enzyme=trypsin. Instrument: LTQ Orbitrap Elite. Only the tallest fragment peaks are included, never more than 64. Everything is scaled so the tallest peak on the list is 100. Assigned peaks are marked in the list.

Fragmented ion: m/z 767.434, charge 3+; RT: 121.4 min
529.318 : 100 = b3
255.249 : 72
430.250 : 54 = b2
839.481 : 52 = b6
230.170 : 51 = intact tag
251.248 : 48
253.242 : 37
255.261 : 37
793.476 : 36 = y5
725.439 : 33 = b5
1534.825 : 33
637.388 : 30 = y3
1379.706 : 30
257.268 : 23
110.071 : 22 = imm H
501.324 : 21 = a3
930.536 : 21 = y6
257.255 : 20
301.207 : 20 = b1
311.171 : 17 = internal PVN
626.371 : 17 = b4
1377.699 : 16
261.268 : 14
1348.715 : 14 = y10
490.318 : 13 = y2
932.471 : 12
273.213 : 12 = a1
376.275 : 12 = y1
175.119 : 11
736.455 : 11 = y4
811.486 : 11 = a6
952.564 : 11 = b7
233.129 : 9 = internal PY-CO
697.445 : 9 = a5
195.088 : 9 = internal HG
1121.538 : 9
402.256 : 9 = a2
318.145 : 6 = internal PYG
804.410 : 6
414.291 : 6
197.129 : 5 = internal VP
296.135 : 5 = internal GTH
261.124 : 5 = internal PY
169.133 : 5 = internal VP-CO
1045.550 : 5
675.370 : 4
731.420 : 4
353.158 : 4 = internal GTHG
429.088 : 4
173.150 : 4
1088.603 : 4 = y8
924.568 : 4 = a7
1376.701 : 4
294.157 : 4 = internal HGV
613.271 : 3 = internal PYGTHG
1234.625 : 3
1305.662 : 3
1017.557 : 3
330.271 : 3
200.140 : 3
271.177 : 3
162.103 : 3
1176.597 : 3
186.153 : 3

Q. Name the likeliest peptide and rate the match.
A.
- (tmt)-AEVPVNIPYGTHGVFNK(tmt): 99%

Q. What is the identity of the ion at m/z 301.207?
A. m/z 301.207 corresponds to b1, i.e. the first residue (A), charge 1+.

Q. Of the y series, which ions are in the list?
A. y1, y2, y3, y4, y5, y6, y8 and y10.

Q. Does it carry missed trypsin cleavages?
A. It has none.